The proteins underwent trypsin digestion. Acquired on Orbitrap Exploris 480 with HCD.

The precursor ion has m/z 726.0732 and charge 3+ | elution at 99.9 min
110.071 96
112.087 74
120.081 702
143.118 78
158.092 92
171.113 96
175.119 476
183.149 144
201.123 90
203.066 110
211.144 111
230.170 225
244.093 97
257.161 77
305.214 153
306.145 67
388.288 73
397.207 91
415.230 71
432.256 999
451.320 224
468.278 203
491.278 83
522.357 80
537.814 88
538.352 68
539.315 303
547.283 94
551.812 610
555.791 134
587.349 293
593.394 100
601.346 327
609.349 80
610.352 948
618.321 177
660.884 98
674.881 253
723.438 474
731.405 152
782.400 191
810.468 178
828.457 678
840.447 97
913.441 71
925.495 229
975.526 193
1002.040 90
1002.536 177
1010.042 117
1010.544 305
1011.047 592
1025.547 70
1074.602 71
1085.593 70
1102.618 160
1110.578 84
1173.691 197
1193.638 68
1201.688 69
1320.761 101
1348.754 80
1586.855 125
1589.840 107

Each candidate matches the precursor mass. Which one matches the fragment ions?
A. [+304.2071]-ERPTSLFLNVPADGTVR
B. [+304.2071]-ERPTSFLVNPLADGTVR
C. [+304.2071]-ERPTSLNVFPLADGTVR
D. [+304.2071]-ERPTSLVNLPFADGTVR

C, i.e. [+304.2071]-ERPTSLNVFPLADGTVR. A count of matched b and y ions gives 5 for A, 9 for B, 15 for C and 8 for D.

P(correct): 0.99
Labelled peaks:
432.256 → y4
120.081 → F immonium
828.457 → y8
551.812 → b7 2+
175.119 → y1
601.346 → b8 2+
674.881 → b9 2+
1173.691 → a8
975.526 → y9
618.321 → y6
1102.618 → b7
305.214 → tag ion
731.405 → y7
183.149 → int PL-CO
1586.855 → y15
211.144 → int PL
1320.761 → a9
244.093 → int ADG
547.283 → y5
158.092 → y1-NH3
397.207 → int PLAD
201.123 → int SL
1348.754 → b9
257.161 → y2-NH3
112.087 → R-NH3 immonium
1074.602 → y10
415.230 → y4-NH3
1085.593 → b7-NH3
1201.688 → b8